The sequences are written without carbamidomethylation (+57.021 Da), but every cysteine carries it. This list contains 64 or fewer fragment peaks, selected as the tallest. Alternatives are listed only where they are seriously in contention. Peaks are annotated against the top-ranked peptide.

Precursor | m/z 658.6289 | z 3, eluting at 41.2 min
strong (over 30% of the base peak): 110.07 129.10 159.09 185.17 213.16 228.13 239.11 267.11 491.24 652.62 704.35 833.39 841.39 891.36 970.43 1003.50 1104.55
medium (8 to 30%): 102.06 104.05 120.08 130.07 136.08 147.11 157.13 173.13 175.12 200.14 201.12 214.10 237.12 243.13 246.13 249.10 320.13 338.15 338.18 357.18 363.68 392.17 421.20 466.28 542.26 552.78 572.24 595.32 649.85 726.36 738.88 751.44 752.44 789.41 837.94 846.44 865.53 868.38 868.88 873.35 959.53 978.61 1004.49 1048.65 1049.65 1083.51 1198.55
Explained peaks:
175.12,y(1) +R
338.18,y(2) +Y
466.28,y(3) +K
595.32,y(4) +E
726.36,y(5) +M
363.68,y(5)++
841.39,y(6) +D
421.20,y(6)++
970.43,y(7) +E
1083.51,y(8) +L
542.26,y(8)++
1198.55,y(9) +D
868.38,y(13)++
239.11,b(2) +HT
891.36,b(7)
572.24,b(5)-H2O
873.35,b(7)-H2O
652.62,p-H2O+++
102.06,immonium E
104.05,immonium M
110.07,immonium H
136.08,immonium Y
159.09,immonium W
868.88,y(13)++ M+1
Match: HTYTSWDLEDMEKYR, 0.99
Modified residues: none
Elemental formula: C87H124N22O29S
Error: +1.2 ppm
Source protein: Rho GTPase-activating protein 32 (ARHGAP32, A7KAX9)
Residues: 1737-1751
Species: Homo sapiens
Neutral mass: 1972.865 Da
Order taken from the database: H1-T2, Y3-W6

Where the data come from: The sample was sourced from Homo sapiens. The sample: strain: HEK293T; medium: DMEM with 10% fetal calf serum and 2 mM glutamine; method: Q Exactive, HCD, label-free. Protein digestion was performed with trypsin. How were the ions fragmented? By HCD.